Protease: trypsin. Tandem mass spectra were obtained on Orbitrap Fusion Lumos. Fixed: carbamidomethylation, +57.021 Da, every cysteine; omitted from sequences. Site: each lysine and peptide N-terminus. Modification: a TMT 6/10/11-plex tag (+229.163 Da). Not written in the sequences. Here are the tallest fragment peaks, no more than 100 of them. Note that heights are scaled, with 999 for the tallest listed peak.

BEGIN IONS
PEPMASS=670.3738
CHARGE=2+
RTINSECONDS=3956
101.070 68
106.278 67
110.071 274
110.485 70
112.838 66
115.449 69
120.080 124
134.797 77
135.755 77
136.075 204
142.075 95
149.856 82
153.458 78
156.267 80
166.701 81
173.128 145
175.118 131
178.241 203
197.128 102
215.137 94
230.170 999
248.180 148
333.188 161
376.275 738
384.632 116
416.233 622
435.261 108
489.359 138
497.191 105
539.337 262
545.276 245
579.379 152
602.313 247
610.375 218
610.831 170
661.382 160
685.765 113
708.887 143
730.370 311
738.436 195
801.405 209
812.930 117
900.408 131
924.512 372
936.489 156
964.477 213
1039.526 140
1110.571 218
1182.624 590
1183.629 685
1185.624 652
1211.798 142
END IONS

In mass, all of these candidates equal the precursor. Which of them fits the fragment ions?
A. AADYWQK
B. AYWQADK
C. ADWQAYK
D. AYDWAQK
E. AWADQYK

Answer C: ADWQAYK. The matched b and y ions number 3 for A, 3 for B, 10 for C, 3 for D and 5 for E.

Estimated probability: 0.99
Fragment assignments:
tag ion 230.170
y1+ 376.275
b2+ 416.233
y5+ 924.512
b4+ 730.370
y2+ 539.337
b3+ 602.313
y3+ 610.375
b6+ 964.477
b5+ 801.405
Imm-Y 136.075
y4+ 738.436
Imm-Q 101.070